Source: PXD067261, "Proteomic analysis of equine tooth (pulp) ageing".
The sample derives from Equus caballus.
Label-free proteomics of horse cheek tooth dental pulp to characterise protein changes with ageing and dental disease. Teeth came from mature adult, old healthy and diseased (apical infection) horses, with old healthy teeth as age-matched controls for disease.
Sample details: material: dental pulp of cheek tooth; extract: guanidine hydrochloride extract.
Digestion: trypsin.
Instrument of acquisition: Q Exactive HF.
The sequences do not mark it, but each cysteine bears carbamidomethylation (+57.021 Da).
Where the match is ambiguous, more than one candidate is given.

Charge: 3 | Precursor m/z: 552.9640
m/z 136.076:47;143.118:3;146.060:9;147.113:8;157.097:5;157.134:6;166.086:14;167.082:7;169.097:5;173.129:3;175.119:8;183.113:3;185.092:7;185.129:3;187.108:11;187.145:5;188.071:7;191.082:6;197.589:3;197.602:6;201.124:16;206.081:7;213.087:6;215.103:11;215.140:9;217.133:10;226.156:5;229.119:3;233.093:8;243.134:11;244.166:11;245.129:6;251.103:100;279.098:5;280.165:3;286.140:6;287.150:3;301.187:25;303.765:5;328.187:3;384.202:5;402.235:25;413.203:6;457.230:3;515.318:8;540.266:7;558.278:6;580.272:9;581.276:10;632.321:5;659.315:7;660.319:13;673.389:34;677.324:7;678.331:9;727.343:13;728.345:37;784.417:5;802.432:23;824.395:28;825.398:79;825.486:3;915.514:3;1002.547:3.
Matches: {"VDIETPSLEGTLTGPK": "confident"}
Chemical formula: C72H121N17O27
Mass error: +5.1 ppm
Backbone bonds with an ion: 13 of 15
Protein's organism: Equus caballus
Measured neutral mass: 1655.870 Da
Order not shown by the fragments: V1-D2, G10-T11
Peak assignments:
| m/z | ion |
|---|---|
| 673.389 | y7 |
| 402.235 | y4 |
| 301.187 | y3 |
| 802.432 | y8 |
| 187.108 | a2 |
| 215.103 | b2 |
| 244.166 | y2 |
| 515.318 | y5 |
| 147.113 | y1 |
| 540.266 | b5-H2O |
| 558.278 | b5 |
| 286.140 | internal-TPS |
| 226.156 | y2-H2O |
| 784.417 | y8-H2O |
| 457.230 | b4 |
| 915.514 | y9 |
| 1002.547 | y10 |
| 328.187 | b3 |